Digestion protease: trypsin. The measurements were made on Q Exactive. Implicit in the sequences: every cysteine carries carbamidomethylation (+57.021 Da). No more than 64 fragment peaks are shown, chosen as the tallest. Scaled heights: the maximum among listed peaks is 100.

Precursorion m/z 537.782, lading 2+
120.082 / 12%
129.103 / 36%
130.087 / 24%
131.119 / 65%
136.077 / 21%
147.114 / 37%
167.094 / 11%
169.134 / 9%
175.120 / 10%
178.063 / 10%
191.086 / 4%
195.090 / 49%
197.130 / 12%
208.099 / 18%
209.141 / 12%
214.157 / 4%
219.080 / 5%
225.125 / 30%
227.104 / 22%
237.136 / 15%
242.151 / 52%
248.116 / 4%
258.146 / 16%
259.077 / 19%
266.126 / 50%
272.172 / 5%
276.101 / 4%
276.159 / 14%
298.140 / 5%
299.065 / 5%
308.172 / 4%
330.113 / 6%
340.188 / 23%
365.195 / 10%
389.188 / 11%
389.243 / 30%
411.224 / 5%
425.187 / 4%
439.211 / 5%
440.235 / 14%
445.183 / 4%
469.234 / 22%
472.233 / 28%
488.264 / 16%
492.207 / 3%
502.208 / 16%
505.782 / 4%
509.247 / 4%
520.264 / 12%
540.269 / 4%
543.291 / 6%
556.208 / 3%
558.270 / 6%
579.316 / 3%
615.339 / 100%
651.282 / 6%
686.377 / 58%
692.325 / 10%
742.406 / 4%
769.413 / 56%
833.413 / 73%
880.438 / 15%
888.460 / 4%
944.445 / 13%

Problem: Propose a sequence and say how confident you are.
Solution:
- LQM[Oxidation]APELEK [99%]

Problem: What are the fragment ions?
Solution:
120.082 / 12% ?
129.103 / 36% y1-H2O
130.087 / 24% y1-NH3
131.119 / 65% ?
136.077 / 21% ?
147.114 / 37% y1
167.094 / 11% ?
169.134 / 9% ?
175.120 / 10% ?
178.063 / 10% ?
191.086 / 4% internal M[Oxidation]A-CO
195.090 / 49% ?
197.130 / 12% ?
208.099 / 18% ?
209.141 / 12% ?
214.157 / 4% a2
219.080 / 5% internal M[Oxidation]A
225.125 / 30% b2-NH3
227.104 / 22% internal PE
237.136 / 15% ?
242.151 / 52% b2
248.116 / 4% ?
258.146 / 16% y2-H2O
259.077 / 19% ?
266.126 / 50% ?
272.172 / 5% ?
276.101 / 4% internal QM[Oxidation]
276.159 / 14% y2
298.140 / 5% internal APE
299.065 / 5% ?
308.172 / 4% y5(2+)
330.113 / 6% ?
340.188 / 23% internal PEL
365.195 / 10% ?
389.188 / 11% b3
389.243 / 30% y3
411.224 / 5% internal APEL
425.187 / 4% ?
439.211 / 5% ?
440.235 / 14% ?
445.183 / 4% ?
469.234 / 22% internal PELE
472.233 / 28% y8-H2O(2+)
488.264 / 16% ?
492.207 / 3% ?
502.208 / 16% ?
505.782 / 4% precursor-CH4SO(2+)
509.247 / 4% ?
520.264 / 12% ?
540.269 / 4% ?
543.291 / 6% ?
556.208 / 3% ?
558.270 / 6% ?
579.316 / 3% ?
615.339 / 100% y5
651.282 / 6% ?
686.377 / 58% y6
692.325 / 10% ?
742.406 / 4% ?
769.413 / 56% y7-CH4SO
833.413 / 73% y7
880.438 / 15% ?
888.460 / 4% ?
944.445 / 13% y8-NH3

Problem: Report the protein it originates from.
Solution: Formate dehydrogenase, chloroplastic/mitochondrial (FDH1, Q9S7E4), residues 229 to 237 (shared; other genes: 2).

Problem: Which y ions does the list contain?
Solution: y1, y2, y3, y5, y6 and y7.

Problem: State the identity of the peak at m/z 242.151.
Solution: The identity of the m/z 242.151 peak is b2: the first 2 residues (LQ), charge 1+.